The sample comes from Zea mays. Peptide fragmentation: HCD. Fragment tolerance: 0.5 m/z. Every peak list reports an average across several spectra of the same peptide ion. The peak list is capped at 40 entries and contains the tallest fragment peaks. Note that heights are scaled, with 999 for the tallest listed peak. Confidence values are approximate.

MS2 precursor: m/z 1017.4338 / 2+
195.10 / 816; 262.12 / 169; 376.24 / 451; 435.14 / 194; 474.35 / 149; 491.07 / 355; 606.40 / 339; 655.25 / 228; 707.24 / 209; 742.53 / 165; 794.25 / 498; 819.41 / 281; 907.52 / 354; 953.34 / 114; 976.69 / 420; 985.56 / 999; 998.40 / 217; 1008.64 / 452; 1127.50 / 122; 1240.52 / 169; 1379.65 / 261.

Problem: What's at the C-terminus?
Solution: Lysine, written K.

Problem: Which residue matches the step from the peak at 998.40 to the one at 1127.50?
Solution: Measured gap 129.10 versus residue mass 129.04: a match to glutamate (E).

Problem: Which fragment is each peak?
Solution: 195.10 (b2+) | 262.12 (y2+) | 376.24 (y3+) | 491.07 (y4+) | 606.40 (y5+) | 655.25 (b6+) | 707.24 (y6+) | 794.25 (y7+) | 819.41 (y14-H2O++) | 907.52 (y8+) | 998.40 (b9+) | 1008.64 (precursor-H2O++) | 1127.50 (b10+) | 1240.52 (b11+) | 1379.65 (y12+)

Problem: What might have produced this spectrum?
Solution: {"HGLAM[Oxidation]EIDDEISTDDNDK": "high"}